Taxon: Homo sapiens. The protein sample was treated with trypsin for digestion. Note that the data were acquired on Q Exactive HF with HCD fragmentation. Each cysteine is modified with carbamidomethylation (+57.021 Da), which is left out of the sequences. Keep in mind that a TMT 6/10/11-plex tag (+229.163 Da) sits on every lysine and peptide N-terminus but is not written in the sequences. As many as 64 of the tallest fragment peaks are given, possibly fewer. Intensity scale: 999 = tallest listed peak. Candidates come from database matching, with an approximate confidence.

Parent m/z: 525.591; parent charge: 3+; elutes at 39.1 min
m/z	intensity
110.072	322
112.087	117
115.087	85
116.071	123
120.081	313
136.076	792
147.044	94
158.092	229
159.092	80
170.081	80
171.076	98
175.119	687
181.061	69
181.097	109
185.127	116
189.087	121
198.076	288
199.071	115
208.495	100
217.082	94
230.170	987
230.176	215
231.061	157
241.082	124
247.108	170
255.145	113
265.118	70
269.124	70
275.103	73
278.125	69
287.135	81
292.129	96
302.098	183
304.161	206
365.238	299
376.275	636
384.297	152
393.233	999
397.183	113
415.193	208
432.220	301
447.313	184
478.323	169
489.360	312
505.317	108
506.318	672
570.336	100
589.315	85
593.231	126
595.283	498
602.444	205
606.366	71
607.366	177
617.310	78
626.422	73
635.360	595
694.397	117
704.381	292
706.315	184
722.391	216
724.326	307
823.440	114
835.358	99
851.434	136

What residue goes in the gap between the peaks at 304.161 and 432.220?
The gap equals 128.059 and corresponds to glutamine (Q), which has a residue mass of 128.059.

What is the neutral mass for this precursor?
From (m/z − 1.00728) × 3 we get 1573.751 Da.

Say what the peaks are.
393.233 → b1
230.170 → whole tag
136.076 → imm(Y)
175.119 → y1
506.318 → b2
635.360 → b3
595.283 → y4
724.326 → y5
432.220 → y3
365.238 → a1
704.381 → b4-H2O
158.092 → y1-NH3
722.391 → b4
415.193 → y3-NH3
304.161 → y2
706.315 → y5-H2O
607.366 → a3
478.323 → a2
851.434 → b5
189.087 → int. ES-CO
694.397 → a4
112.087 → imm(R-NH3)
199.071 → int. ES-H2O
823.440 → a5
835.358 → y6-H2O
292.129 → int. YQ
217.082 → int. ES
287.135 → y2-NH3

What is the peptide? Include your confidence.
YLESEEYQER, 0.99

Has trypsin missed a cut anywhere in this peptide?
The peptide contains none.

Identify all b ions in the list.
b1, b2, b3, b4 and b5.